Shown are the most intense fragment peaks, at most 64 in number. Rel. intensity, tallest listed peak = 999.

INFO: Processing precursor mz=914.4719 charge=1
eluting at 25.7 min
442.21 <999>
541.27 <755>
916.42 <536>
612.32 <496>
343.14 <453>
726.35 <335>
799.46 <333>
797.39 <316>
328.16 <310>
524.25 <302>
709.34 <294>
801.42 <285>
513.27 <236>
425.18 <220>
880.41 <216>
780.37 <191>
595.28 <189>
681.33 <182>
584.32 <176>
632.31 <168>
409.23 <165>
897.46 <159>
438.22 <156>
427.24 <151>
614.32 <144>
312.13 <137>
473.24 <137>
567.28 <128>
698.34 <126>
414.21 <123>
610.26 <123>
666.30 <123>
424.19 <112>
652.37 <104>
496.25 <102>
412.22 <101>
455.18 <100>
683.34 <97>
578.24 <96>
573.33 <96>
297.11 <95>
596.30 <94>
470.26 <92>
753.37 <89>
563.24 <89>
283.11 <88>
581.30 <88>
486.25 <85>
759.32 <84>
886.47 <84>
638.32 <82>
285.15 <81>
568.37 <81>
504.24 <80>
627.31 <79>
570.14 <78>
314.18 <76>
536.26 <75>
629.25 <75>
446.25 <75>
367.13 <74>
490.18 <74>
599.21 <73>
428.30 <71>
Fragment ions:
343.14,b3
442.21,b4
541.27,b5
726.35,b7
797.39,b8
285.15,y3-H2O
425.18,b4-NH3
524.25,b5-NH3
595.28,b6-NH3
780.37,b8-NH3
414.21,a4
513.27,a5
328.16,int PMV
427.24,int PMVV
612.32,int PMVVAN
Sequence: NPMVVANAV
Reliability: secure
Runners-up: none close
Molecular formula: C39H67N11O12S
Monoisotopic mass: 913.4691 Da
Backbone bonds with an ion: 5 of 8
Neutral mass: 913.465 Da
Stretches of unproven order: N1-M3, A6-N7

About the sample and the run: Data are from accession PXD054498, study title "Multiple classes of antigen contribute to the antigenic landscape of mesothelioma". Species sampled: Homo sapiens. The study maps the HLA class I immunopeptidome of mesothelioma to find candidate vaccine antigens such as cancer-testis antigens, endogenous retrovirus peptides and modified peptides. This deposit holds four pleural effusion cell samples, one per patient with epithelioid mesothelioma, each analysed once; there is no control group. Sample details: material: pleural effusion cells; clinical group: epithelioid malignant pleural mesothelioma; extract: HLA class I peptides (W6/32 immunoprecipitation). A protease was not used on the sample before the peptides were measured. Measurements were performed with Bruker Daltonics timsTOF series as the instrument.